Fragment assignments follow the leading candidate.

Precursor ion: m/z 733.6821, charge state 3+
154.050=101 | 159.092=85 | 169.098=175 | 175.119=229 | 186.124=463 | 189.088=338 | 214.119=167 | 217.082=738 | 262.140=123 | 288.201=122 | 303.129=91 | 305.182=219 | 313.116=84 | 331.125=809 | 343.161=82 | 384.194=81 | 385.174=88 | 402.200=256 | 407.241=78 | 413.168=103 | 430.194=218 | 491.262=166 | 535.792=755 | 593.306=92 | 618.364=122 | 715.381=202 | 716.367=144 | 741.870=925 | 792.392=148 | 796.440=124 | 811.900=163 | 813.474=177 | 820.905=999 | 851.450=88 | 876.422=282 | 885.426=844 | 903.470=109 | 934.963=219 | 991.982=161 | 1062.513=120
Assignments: y1 at 175.119, y7 at 813.474, y7++ at 407.241, y10++ at 535.792, y11++ at 593.306, y14++ at 741.870, y15++ at 792.392, y16++ at 820.905, y17++ at 885.426, y18++ at 934.963, y19++ at 991.982, b2 at 217.082, b3 at 331.125, b4 at 430.194, y7-NH3 at 796.440, y16-H2O++ at 811.900, y17-H2O++ at 876.422, b3-H2O at 313.116, b4-NH3 at 413.168, a2 at 189.088, a3 at 303.129, a4 at 402.200, int(PA) at 169.098, int(NV-CO) at 186.124, int(NV) at 214.119, int(ENV) at 343.161, int(EGTP) at 385.174
Best candidate: SENVEGTPAEDGAEPGSLRQR
Confidence in the match: 99%
Chemical formula: C88H143N29O37; Theoretical neutral mass: 2198.0200 Da; Cleavages seen: 10 of 20; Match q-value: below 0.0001; Protein: DNA topoisomerase 2-alpha (Top2a, Q01320)

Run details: The sample derives from Mus musculus. Proteolysis was carried out with trypsin. Instrument: Q Exactive Plus (fragmentation by HCD).